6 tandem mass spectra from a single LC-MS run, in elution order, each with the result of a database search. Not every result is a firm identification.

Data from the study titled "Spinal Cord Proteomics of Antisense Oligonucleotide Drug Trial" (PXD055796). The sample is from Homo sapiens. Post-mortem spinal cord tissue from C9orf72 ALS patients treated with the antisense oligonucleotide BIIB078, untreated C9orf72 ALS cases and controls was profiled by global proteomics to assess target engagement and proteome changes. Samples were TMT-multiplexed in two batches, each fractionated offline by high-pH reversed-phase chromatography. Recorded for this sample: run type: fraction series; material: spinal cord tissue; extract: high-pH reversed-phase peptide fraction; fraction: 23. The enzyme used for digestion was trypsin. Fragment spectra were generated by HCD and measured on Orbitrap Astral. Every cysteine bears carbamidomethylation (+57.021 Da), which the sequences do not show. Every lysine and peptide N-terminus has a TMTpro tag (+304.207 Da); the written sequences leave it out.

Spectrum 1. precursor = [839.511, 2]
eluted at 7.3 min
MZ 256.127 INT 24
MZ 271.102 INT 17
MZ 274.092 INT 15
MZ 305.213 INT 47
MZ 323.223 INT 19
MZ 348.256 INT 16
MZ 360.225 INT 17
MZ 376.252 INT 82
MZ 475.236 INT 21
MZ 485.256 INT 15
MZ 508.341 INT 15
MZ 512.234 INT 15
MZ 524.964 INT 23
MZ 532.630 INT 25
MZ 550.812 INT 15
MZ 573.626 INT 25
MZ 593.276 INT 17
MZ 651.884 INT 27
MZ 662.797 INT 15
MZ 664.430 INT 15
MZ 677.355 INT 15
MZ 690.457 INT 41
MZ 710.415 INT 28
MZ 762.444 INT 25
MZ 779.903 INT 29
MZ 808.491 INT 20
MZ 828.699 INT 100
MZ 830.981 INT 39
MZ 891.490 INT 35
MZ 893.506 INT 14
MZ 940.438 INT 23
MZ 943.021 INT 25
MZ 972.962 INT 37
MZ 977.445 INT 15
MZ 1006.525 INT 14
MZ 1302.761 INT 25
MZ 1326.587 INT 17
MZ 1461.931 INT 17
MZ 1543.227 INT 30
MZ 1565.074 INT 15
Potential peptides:
1. APGLNLSGVGGK (prob. 30%)
Fragment ions: y2 (508.341), y4 (664.430), y6 (808.491), y11 (1302.761), y11++ (651.884), b1 (376.252), a1 (348.256), tag ion (305.213)

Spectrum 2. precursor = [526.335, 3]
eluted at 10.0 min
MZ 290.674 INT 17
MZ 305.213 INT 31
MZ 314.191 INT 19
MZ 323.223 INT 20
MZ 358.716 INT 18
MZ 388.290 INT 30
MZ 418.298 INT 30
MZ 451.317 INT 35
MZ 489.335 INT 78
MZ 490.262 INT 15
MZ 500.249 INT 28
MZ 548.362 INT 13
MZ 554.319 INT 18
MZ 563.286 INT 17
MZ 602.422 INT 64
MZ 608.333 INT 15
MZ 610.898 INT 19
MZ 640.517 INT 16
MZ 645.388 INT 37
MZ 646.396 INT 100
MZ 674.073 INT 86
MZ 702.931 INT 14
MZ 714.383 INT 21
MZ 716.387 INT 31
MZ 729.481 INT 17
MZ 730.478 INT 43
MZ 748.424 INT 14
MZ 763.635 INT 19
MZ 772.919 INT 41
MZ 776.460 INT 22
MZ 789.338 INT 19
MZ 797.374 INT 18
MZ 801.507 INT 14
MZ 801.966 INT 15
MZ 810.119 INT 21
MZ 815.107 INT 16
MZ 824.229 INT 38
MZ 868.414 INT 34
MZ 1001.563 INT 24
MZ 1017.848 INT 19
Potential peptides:
1. LALQALT[Dehydrated]EK (prob. 55%)
2. LALQALTE[Dehydrated]K (prob. 35%)
The fragments leave the site open.
Species: Homo sapiens
Fragment ions (first sequence): y1 (451.317), b1 (418.298), b2 (489.335), b3 (602.422), b4 (730.478), b5 (801.507), y3-H2O (645.388), tag ion (305.213)

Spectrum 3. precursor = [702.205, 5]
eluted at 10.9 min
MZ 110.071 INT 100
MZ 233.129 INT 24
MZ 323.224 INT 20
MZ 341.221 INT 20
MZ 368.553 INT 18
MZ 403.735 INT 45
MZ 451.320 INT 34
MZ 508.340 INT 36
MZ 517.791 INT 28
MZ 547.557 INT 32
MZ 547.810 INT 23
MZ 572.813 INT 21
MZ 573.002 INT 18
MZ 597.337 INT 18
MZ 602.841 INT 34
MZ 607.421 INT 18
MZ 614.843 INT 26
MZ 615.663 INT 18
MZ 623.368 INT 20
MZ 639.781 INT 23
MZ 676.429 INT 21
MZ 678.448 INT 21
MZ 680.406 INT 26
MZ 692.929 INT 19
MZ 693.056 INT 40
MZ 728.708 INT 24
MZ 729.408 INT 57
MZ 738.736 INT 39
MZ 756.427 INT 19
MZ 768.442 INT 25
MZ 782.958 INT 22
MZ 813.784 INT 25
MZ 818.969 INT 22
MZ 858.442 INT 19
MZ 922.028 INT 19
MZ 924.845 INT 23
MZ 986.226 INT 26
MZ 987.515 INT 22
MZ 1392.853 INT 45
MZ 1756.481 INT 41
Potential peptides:
1. HVHQIDAVLLSHPDPLHLGALPYAVGK selected as M+1 (prob. 90%)
Elemental formula: C150[13C]14H259N39[15N]4O41; Monoisotopic mass: 3504.9855 Da; Cleavages seen: 8 of 26; Species: Homo sapiens
Fragment ions: y1 (451.320), y2 (508.340), y4 (678.448), b4++ (403.735), b6++ (517.791), b8++ (602.841), b16+++ (693.056), b17+++ (738.736), b12-H2O++ (818.969), H immonium (110.071)

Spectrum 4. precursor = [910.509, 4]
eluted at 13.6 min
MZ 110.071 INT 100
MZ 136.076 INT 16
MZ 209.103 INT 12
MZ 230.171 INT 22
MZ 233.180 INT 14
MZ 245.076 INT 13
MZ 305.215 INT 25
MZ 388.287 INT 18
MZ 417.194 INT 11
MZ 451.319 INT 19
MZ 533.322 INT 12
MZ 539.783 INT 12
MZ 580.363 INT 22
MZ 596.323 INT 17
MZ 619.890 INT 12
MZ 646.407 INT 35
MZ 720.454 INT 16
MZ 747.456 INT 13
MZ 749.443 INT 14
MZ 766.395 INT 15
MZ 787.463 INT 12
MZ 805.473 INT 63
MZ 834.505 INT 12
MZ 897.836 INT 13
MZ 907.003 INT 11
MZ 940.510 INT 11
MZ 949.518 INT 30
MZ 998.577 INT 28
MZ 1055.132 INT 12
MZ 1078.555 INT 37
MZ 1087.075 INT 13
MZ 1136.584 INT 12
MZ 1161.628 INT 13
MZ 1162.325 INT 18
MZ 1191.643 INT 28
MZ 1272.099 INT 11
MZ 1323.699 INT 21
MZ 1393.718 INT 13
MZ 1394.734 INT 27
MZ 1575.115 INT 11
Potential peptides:
1. EVITSDELMAHLGNCLLSIKPQEK selected as M+1 (prob. 90%)
Elemental formula: C141[13C]21H272N34[15N]6O48S2; Monoisotopic mass: 3637.0041 Da; Cleavages seen: 10 of 23; Species: Homo sapiens
Fragment ions: y1 (451.319), y2 (580.363), y4 (805.473), b2 (533.322), b3 (646.407), b4 (747.456), b6 (949.518), b7 (1078.555), b8 (1191.643), b10 (1393.718), y4-H2O (787.463), int(AH) (209.103), int(DE) (245.076), int(ITSD) (417.194), H immonium (110.071), tag ion (305.215)

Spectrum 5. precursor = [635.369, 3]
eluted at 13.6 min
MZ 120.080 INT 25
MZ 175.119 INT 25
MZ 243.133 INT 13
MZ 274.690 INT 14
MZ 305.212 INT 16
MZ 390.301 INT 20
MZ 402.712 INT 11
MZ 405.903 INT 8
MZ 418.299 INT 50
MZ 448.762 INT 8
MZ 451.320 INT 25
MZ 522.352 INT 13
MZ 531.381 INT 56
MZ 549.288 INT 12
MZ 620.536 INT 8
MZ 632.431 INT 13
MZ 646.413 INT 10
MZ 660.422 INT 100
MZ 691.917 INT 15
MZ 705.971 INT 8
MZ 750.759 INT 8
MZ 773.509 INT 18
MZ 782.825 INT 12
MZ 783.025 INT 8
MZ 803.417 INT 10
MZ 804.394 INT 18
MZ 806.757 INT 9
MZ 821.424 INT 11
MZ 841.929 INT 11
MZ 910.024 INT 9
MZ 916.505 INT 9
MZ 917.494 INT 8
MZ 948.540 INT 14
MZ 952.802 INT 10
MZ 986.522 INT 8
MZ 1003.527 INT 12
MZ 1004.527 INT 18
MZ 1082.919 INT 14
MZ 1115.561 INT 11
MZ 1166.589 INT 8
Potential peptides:
1. LLELQS[Dehydrated]IGTNNFLR (prob. 55%)
2. LLELQSIGT[Dehydrated]NNFLR (prob. 20%)
The fragments leave the site open.
Fragment ions (first sequence): y1 (175.119), y7 (821.424), y9 (1003.527), b1 (418.299), b2 (531.381), b3 (660.422), b4 (773.509), y7-H2O (803.417), y7-NH3 (804.394), y8-H2O (916.505), y8-NH3 (917.494), a1 (390.301), a3 (632.431), int(LE) (243.133), F immonium (120.080), tag ion (305.212)

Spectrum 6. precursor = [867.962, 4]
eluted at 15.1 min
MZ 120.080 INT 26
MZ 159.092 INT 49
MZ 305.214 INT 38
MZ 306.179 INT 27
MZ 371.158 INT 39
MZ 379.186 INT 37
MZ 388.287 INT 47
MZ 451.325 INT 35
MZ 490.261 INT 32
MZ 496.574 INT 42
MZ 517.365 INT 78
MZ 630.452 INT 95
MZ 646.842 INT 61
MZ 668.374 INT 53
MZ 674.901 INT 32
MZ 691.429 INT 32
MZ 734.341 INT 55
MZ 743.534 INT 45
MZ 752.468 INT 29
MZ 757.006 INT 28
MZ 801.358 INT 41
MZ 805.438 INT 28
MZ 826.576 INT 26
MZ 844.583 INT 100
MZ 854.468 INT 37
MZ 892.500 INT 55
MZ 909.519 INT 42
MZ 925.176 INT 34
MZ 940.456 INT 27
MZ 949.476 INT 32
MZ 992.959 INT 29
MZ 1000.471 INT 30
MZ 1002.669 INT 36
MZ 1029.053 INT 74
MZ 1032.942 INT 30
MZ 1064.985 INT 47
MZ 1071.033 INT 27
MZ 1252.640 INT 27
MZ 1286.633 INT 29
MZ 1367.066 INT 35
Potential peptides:
1. VILITPTPLCETAWEEQCIIQGCK selected as M+1 (prob. 90%)
Elemental formula: C141[13C]14H253N33[15N]4O45S3; Monoisotopic mass: 3466.8160 Da; Cleavages seen: 8 of 23; Species: Homo sapiens
Fragment ions: y1 (451.325), y2++ (306.179), y3 (668.374), y5 (909.519), b2 (517.365), b3 (630.452), b4 (743.534), b5 (844.583), y5-NH3 (892.500), b5-H2O (826.576), W immonium (159.092), tag ion (305.214)